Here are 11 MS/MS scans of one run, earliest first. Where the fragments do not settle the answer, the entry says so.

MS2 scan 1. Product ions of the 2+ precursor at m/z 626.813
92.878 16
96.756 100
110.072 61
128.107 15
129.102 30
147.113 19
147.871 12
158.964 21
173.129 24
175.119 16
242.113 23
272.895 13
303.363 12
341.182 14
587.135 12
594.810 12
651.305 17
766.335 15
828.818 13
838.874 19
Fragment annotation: -
Proposed peptides: none found

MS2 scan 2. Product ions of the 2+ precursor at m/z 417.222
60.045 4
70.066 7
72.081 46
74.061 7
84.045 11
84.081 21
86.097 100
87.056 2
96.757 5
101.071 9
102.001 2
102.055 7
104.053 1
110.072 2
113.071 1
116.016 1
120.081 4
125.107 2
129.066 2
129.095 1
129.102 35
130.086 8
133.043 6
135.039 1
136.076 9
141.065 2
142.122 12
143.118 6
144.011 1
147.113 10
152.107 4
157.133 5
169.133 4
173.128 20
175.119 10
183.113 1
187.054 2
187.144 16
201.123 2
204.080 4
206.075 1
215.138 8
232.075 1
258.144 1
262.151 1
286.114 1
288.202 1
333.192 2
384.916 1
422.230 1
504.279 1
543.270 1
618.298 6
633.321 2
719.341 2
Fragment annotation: -
Proposed peptides: no confident match

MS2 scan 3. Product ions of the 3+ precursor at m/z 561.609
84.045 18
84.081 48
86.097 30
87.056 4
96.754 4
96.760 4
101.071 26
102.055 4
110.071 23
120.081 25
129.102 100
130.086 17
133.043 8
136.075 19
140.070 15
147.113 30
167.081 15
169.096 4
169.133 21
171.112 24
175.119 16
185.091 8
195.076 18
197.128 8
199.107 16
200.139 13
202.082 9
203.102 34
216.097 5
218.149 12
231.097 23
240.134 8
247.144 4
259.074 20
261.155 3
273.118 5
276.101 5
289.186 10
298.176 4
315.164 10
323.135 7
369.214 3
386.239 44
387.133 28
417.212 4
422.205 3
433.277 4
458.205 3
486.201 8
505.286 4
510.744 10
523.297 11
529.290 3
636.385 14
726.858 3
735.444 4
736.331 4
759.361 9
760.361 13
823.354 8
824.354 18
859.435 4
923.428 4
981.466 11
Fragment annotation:
147.113  y1 +K
981.466  y8
726.858  y13^2+
231.097  b2 +TE
129.102  y1-H2O
130.086  y1-NH3
203.102  a2
84.045  E-H2O immonium
84.081  K-NH3 immonium
87.056  N immonium
101.071  Q immonium
102.055  E immonium
120.081  F immonium
Proposed peptides:
- TENSAAKPNFQSNFK (confidence 0.25)

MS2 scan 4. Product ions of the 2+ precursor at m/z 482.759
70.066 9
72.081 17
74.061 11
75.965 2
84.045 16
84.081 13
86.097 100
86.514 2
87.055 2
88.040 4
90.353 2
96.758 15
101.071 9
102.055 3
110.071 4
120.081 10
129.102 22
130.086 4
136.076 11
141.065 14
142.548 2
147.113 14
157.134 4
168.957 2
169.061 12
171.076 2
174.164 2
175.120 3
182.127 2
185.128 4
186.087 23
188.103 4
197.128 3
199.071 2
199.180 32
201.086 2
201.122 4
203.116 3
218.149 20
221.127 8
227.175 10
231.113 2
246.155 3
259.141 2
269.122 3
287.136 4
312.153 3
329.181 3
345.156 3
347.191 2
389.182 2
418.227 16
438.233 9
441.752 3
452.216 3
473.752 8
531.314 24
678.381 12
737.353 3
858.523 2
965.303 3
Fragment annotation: -
Proposed peptides: no reliable match

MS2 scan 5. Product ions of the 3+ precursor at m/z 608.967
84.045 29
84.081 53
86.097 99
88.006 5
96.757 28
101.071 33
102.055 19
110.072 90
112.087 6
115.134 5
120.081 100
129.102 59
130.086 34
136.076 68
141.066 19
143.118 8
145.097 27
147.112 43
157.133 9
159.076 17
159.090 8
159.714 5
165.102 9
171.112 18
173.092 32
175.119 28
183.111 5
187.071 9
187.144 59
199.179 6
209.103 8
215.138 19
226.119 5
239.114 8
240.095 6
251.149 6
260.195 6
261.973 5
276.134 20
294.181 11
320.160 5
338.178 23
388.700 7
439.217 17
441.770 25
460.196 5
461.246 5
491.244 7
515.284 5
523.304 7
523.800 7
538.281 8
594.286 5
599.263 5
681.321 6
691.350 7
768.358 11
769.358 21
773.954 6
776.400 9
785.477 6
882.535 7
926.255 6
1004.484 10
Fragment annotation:
147.112  y1 +K
439.217  y3 +YE
538.281  y4 +V
338.178  y5^2+ +H
776.400  y6 +T
388.700  y6^2+
187.071  b2 +GE
129.102  y1-H2O
130.086  y1-NH3
460.196  b9-NH3^2+
159.076  a2
84.045  E-H2O immonium
84.081  K-NH3 immonium
86.097  L/I immonium
101.071  Q immonium
102.055  E immonium
110.072  H immonium
136.076  Y immonium
Proposed peptides:
- GEQEHLGNALTHVYEK (confidence 0.75)

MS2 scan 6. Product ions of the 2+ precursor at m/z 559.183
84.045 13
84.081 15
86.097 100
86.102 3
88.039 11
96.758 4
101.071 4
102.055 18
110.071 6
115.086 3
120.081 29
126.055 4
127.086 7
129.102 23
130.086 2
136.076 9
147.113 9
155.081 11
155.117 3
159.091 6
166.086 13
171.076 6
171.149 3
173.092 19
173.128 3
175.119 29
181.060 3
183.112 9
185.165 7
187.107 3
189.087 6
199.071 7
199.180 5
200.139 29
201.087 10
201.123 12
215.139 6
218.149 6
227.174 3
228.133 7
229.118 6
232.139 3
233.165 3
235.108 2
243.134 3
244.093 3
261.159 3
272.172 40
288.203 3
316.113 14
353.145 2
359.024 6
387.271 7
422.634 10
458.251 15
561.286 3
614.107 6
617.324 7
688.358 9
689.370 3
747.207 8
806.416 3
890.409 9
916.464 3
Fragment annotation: -
Proposed peptides: unassigned

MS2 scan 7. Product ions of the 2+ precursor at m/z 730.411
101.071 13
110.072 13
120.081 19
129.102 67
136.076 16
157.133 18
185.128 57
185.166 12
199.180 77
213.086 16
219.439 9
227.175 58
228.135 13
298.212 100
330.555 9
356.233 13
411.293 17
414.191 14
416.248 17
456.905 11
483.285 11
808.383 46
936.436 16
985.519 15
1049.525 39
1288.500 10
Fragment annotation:
416.248  y4
808.383  y8
936.436  y9 +Q
1049.525  y10 +I
185.128  b2 +AI
298.212  b3 +I
411.293  b4 +I
129.102  y1-H2O
985.519  y10-CH4SO
157.133  a2
199.180  II-CO internal
227.175  II internal
101.071  Q immonium
Proposed peptides:
- AIIIIQSGM(ox)TPTAK (confidence 0.90)

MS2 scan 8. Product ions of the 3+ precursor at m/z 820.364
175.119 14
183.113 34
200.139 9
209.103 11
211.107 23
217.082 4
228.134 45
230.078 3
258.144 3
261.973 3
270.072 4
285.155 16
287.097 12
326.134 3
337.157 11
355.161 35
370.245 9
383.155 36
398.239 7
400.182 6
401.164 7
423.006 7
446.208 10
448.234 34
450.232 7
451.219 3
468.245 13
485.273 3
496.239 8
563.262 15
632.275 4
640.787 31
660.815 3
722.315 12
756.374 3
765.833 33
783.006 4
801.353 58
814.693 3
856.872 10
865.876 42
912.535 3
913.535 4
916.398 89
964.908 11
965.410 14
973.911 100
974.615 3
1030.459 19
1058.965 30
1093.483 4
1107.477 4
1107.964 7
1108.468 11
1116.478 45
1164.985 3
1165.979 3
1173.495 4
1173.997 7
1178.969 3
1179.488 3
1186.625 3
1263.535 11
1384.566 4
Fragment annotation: -
Proposed peptides: not identified

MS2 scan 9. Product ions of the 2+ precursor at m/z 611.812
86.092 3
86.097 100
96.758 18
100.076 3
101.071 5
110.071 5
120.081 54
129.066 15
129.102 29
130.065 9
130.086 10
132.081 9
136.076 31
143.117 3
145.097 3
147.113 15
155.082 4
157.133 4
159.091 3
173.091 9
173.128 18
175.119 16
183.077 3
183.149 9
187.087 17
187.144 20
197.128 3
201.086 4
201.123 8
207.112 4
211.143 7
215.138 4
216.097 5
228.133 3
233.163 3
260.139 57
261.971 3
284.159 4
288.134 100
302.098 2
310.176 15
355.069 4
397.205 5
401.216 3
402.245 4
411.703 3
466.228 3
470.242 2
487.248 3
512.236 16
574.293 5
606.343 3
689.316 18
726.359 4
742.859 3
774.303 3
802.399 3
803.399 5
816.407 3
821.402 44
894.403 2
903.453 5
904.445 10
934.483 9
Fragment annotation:
147.113  y1 +K
310.176  y2 +Y
211.143  b2 +IP
397.205  b4 +AD
512.236  b5 +D
129.102  y1-H2O
130.086  y1-NH3
183.149  a2
302.098  ADD internal
86.097  L/I immonium
136.076  Y immonium
Proposed peptides:
- IPADDLKC(cam)YK (confidence 0.35)
- TWLPIADDYK selected as M+1 (confidence 0.10)
Probable second peptide in the scan: ATTNVVQTITIDGDNIR/3 at m/z 610.99, with b2 173.091, y1 175.119, y3 402.245, b5 487.248, y5 574.293, y6 689.316, y7 802.399, y8 903.453

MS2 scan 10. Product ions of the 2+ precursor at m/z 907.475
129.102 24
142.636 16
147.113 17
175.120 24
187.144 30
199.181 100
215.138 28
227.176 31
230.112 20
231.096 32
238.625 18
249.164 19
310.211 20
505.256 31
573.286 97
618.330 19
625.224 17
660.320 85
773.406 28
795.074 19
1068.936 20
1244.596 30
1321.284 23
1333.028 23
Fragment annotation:
147.113  y1 +K
573.286  y5
660.320  y6 +S
773.406  y7 +L
1244.596  y11
227.176  b2 +LL
129.102  y1-H2O
310.211  b3-H2O
199.181  a2
187.144  LT-CO internal
215.138  LT internal
231.096  TE internal
Proposed peptides:
- LLTEIDENLLSPEEAK (confidence 0.90)

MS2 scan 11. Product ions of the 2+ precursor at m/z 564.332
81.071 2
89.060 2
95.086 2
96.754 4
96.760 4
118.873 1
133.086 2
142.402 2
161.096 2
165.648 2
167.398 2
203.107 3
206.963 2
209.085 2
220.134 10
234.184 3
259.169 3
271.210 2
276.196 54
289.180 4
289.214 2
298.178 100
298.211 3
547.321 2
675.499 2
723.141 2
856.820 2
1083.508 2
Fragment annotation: -
Proposed peptides: none found

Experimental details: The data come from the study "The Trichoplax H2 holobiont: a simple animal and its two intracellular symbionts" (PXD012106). Taxon: Trichoplax sp. H2. Sample conditions: material: whole animals. Proteins were digested with trypsin. Mass spectrometer: Q Exactive. Fragmentation method: HCD.